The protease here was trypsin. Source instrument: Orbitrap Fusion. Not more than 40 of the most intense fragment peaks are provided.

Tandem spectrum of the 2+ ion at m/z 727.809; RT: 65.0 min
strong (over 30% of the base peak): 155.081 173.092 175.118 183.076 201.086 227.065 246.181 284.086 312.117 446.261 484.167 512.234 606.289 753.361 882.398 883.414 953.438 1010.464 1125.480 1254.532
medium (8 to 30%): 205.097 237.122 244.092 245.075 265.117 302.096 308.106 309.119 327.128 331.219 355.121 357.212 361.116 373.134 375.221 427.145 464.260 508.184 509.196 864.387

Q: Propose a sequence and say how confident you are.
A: EAEDGAEFC[Carbamidomethyl]AEVK
Conf.: firm

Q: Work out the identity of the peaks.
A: 246.181 = y2, 375.221 = y3, 446.261 = y4, 606.289 = y5, 753.361 = y6, 882.398 = y7, 953.438 = y8, 1010.464 = y9, 1125.480 = y10, 1254.532 = y11, 201.086 = b2, 357.212 = y3-H2O, 864.387 = y7-H2O, 183.076 = b2-H2O, 312.117 = b3-H2O, 427.145 = b4-H2O, 484.167 = b5-H2O, 173.092 = a2, 227.065 = internal ED-H2O, 244.092 = internal DGA, 245.075 = internal ED, 284.086 = internal EDG-H2O, 302.096 = internal EDG, 308.106 = internal FC[Carbamidomethyl], 361.116 = internal C[Carbamidomethyl]AE, 373.134 = internal AEDG, 508.184 = internal AEFC[Carbamidomethyl]

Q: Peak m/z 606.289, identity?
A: At m/z 606.289 the ion is y5, which denotes the last 5 residues (CAEVK), charge 1+.

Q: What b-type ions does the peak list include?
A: b2.

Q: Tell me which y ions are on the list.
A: y2, y3, y4, y5, y6, y7, y8, y9, y10 and y11.

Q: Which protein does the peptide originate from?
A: Phosphatase, Ppx/GppA family (SPO1117, Q5LUD7, Ruegeria pomeroyi), residues 112 to 124.